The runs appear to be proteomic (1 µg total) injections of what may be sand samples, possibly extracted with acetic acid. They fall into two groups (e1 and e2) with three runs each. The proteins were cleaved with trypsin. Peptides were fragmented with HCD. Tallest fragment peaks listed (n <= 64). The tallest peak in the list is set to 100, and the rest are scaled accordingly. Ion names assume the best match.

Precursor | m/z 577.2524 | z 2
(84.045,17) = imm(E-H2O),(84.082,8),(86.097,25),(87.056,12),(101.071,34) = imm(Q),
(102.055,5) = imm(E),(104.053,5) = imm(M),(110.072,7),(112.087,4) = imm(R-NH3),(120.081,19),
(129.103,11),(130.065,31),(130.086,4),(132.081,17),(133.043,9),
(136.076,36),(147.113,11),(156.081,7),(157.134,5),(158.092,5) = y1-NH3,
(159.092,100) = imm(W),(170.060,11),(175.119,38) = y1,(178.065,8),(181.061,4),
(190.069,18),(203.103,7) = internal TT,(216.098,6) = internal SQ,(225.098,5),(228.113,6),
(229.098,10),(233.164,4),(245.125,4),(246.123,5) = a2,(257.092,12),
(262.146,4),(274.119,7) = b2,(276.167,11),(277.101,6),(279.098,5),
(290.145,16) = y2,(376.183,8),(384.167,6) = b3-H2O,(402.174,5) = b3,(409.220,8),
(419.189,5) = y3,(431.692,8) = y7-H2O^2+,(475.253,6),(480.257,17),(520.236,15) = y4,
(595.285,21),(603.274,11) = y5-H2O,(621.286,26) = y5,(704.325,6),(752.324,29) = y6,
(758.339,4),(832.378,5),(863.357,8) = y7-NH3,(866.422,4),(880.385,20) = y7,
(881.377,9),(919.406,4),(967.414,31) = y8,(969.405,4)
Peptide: WSQMTTEDR 0.99
Monoisotopic mass: 1152.4870 Da
Mass error: +2.8 ppm
Measured neutral mass: 1152.490 Da
Order taken from the database: none